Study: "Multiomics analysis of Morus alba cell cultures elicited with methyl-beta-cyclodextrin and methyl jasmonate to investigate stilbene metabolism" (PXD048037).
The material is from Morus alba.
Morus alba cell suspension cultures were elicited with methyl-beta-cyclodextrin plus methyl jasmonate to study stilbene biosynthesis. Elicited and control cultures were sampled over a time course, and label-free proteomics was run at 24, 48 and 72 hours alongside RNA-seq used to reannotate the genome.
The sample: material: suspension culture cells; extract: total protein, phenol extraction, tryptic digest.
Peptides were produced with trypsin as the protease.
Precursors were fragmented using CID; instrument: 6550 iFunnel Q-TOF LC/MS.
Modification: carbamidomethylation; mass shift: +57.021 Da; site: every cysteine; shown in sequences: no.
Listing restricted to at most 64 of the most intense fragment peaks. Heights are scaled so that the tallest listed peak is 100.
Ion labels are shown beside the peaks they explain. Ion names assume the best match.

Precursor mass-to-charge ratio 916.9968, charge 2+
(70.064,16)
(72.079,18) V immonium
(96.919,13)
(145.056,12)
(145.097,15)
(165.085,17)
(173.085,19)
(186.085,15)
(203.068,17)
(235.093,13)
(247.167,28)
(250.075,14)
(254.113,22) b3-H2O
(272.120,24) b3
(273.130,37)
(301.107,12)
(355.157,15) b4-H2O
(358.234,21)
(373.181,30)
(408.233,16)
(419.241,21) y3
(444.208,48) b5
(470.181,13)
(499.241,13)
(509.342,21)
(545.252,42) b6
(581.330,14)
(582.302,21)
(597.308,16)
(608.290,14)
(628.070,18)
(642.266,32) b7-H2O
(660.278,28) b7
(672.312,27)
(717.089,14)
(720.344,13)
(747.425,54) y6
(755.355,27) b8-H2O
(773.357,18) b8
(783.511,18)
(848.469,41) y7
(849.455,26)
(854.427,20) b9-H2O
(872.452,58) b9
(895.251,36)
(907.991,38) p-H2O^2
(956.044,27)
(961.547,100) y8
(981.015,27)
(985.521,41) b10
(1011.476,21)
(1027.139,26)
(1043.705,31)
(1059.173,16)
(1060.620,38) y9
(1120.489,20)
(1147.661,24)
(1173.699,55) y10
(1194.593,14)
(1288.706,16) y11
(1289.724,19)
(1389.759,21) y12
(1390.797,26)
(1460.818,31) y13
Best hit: DGVTATDLVLTVTQMLR
Est. probability: 0.99
Formula: C78H137N21O27S; Error: +4.2 ppm; Intensity explained: 50%; Cleavages seen: 10 of 16; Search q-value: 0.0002